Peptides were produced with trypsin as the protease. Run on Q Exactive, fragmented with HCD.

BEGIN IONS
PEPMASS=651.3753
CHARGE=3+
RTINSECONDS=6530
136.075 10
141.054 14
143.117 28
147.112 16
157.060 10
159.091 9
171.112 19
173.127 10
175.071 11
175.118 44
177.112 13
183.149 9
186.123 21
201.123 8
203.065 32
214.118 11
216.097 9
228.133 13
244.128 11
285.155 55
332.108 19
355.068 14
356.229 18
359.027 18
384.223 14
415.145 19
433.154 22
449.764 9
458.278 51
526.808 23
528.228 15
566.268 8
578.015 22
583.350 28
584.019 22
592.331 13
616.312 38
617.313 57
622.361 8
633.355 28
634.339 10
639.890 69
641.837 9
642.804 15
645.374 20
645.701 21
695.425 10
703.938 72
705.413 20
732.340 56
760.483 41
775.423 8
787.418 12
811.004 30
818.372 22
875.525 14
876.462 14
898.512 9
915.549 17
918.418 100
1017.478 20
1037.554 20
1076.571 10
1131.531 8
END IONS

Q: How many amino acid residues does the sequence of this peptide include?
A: The peptide is 17 residues long.

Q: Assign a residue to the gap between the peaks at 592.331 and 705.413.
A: The distance between the peaks is 113.082, which fits the residue mass of leucine or isoleucine (L/I), 113.084.

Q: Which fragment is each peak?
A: {"y1 +R": 175.118, "y5": 592.331, "y6 +L": 705.413, "y8 +PI": 915.549, "y8^2": 458.278, "y9^2 +H": 526.808, "y10^2 +L": 583.350, "y11^2 +L": 639.890, "y12^2 +K": 703.938, "y13^2 +L": 760.483, "y14^2 +T": 811.004, "y15^2 +E": 875.525, "y15^3": 584.019, "y16^3 +D": 622.361, "b2 +SD": 203.065, "b3 +E": 332.108, "b4 +T": 433.154, "b7 +LKL": 787.418, "b9 +LH": 1037.554, "y8-NH3^2": 449.764, "y12-NH3^2": 695.425, "b4-H2O": 415.145, "b5-H2O": 528.228, "a2": 175.071, "prec-H2O^3": 645.374, "prec-NH3^3": 645.701}

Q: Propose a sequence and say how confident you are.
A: SDETLKLLHPILFGGRR (99%)